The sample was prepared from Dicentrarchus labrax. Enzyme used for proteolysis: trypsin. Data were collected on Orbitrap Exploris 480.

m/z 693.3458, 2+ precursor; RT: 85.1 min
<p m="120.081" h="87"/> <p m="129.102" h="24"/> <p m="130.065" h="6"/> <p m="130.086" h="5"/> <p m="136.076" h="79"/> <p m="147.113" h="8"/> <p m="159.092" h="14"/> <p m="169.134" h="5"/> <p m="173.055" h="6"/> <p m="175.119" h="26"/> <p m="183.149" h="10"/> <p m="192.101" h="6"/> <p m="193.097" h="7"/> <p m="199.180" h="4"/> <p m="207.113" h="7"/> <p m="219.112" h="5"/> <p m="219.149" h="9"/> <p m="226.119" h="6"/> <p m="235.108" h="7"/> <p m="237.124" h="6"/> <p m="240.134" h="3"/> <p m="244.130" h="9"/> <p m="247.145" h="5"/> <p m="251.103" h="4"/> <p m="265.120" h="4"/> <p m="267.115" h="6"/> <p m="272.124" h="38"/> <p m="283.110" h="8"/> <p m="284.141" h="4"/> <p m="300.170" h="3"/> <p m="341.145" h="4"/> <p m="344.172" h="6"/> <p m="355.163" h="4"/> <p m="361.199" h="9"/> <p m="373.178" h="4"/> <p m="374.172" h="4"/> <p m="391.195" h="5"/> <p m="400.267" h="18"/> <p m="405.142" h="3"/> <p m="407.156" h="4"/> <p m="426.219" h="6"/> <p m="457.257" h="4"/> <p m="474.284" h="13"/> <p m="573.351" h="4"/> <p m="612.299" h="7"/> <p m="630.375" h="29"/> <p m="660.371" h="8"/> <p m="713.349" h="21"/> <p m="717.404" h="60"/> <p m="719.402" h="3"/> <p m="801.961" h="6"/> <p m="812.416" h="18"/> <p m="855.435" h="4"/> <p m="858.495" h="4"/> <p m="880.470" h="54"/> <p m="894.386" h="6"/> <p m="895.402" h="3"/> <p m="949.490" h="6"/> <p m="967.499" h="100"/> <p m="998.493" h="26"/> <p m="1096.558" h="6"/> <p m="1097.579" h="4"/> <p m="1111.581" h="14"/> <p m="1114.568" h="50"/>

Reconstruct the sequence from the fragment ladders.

Precursor at m/z 693.3458 and 2+, hence neutral mass 1384.677 Da.

Stepping through the y ions from the C-terminus, beginning from water plus a proton (19.018):
y1 175.119: +156.101 = R
y2 361.199: +186.080 = W
y3 474.284: +113.085 = L/I
y4 573.351: +99.067 = V
y5 630.375: +57.024 = G
y6 717.404: +87.029 = S
y7 880.470: +163.066 = Y
y8 967.499: +87.029 = S
y9 1114.568: +147.069 = F
Final y -> MH+: 271.12 = a gap, perhaps D + R

The b series is read from the N-terminus and starts from a proton (1.007):
b2 173.055: +172.048 = a gap, perhaps D + G
b3 272.124: +99.069 = V

These singly charged ions give only part of the sequence: <gap 172.048>VFSYSGVLWR. I and L are not distinguished.

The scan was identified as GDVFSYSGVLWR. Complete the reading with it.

172.048: GD, 172.048 by calculation
The peptide's calculated mass is 1384.678 Da.

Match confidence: very strong, 99%
Assignments:
- imm F, 120.08
- imm Y, 136.08
- imm W, 159.09
- b2, 173.06
- y1, 175.12
- int(FS-CO), 207.11
- int(VF-CO), 219.15
- int(FS), 235.11
- a3, 244.13
- int(VF), 247.15
- int(SY), 251.10
- b3, 272.12
- int(LW), 300.17
- y2-NH3, 344.17
- y2, 361.20
- y3-NH3, 457.26
- y3, 474.28
- y4, 573.35
- y5, 630.38
- y6, 717.40
- y7, 880.47
- y8-H2O, 949.49
- y8, 967.50
- y9-H2O, 1096.56
- y9, 1114.57